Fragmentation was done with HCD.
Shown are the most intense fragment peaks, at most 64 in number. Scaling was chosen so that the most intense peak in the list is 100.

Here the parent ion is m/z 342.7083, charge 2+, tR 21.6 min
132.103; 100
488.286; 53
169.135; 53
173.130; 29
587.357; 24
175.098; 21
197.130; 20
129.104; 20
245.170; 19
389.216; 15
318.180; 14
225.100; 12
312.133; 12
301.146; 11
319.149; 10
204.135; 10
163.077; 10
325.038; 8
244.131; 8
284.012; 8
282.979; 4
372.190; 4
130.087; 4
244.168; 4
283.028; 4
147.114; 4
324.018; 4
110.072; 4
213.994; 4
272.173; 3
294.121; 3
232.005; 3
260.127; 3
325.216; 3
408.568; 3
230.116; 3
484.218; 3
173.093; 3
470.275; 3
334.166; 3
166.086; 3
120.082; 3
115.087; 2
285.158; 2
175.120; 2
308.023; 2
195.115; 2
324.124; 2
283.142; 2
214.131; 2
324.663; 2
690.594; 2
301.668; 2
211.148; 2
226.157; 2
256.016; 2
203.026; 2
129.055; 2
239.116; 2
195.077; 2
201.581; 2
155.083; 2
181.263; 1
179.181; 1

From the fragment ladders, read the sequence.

A precursor at m/z 342.7083 with charge 2+ means a neutral mass of 683.402 Da.

y ladder as read from the C-terminus, with water plus a proton (19.018) as the base:
y1 147.114: +128.096 = K
y2 204.135: +57.021 = G
y3 318.180: +114.045 = N
y4 389.216: +71.036 = A
y5 488.286: +99.070 = V
y6 587.357: +99.071 = V
From the final y ion to the whole peptide (MH+): 97.05 = P

Match = PVVANGK, mass (calc.) = 683.397 Da.

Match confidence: 99%
Peaks accounted for: y1 at 147.114, y2 at 204.135, y3 at 318.180, y4 at 389.216, y4^2 at 195.115, y5 at 488.286, y6 at 587.357, b2 at 197.130, y1-18 at 129.104, y1-17 at 130.087, y4-17 at 372.190, a2 at 169.135, int. VAN at 285.158